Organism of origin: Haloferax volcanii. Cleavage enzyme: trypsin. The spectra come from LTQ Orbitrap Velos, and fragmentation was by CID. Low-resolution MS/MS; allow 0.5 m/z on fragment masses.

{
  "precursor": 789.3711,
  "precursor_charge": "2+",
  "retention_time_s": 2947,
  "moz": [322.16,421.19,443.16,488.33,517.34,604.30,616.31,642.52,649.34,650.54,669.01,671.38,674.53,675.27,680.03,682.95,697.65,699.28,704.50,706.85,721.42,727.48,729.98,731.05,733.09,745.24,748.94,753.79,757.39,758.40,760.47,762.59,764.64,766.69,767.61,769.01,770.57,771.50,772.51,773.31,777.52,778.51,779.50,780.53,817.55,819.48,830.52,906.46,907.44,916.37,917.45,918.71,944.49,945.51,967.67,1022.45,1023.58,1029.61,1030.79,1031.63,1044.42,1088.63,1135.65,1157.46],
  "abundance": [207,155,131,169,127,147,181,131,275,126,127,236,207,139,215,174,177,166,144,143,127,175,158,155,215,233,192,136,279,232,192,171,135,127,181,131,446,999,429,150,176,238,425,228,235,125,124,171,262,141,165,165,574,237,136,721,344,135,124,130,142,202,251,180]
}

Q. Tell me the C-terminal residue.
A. R = arginine.

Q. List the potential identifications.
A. LAEEIDEEDLVM[Oxidation]R, probability 0.99

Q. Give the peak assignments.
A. 322.16 is y2 | 421.19 is y3 | 649.34 is y5 | 778.51 is y6 | 907.44 is y7 | 1022.45 is y8 | 1135.65 is y9 | 733.09 is y12++ | 443.16 is b4 | 671.38 is b6 | 1044.42 is b9 | 1157.46 is b10 | 517.34 is y4-NH3 | 650.54 is y5 iso1 | 1023.58 is y8 iso1

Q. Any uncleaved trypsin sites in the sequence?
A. None were missed.